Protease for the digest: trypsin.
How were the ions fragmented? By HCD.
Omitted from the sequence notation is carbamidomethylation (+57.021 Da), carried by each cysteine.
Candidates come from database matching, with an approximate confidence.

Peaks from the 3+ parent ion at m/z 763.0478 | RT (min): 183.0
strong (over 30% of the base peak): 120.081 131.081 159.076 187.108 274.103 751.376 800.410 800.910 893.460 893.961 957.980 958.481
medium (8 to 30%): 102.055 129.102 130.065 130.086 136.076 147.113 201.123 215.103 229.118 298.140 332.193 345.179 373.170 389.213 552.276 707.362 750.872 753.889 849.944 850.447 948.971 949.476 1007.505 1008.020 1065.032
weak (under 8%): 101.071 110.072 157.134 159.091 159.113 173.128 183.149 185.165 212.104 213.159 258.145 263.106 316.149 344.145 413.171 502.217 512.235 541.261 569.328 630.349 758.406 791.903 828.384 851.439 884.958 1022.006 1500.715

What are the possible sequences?
SADVESVVSGTLRSAFEYGGQK
Estimated probability: 99%

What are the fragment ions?
y1 = 147.113, y3 = 332.193, y4 = 389.213, y5 = 552.276, y7 = 828.384, y13^2 = 707.362, y14^2 = 750.872, y15^2 = 800.410, y16^2 = 849.944, y17^2 = 893.460, y18^2 = 957.980, y19^2 = 1007.505, y20^2 = 1065.032, b2 = 159.076, b3 = 274.103, b4 = 373.170, b5 = 502.217, y1-H2O = 129.102, y1-NH3 = 130.086, y2-NH3 = 258.145, y15-NH3^2 = 791.903, y17-NH3^2 = 884.958, y18-H2O^2 = 948.971, y18-NH3^2 = 949.476, a2 = 131.081, a4 = 345.179, int SV-CO = 159.113, int SV = 187.108, int VE-CO = 201.123, int DV = 215.103, int VE = 229.118, int VES-H2O = 298.140, int VES = 316.149, int DVE = 344.145, imm Q = 101.071, imm E = 102.055, imm F = 120.081, imm Y = 136.076, y14^2 13C = 751.376, y15^2 13C = 800.910, y16^2 13C = 850.447, y17^2 13C = 893.961, y18^2 13C = 958.481

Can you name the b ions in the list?
b2, b3, b4 and b5.

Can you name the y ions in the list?
y1, y3, y4, y5, y7, y13, y14, y15, y16, y17, y18, y19 and y20.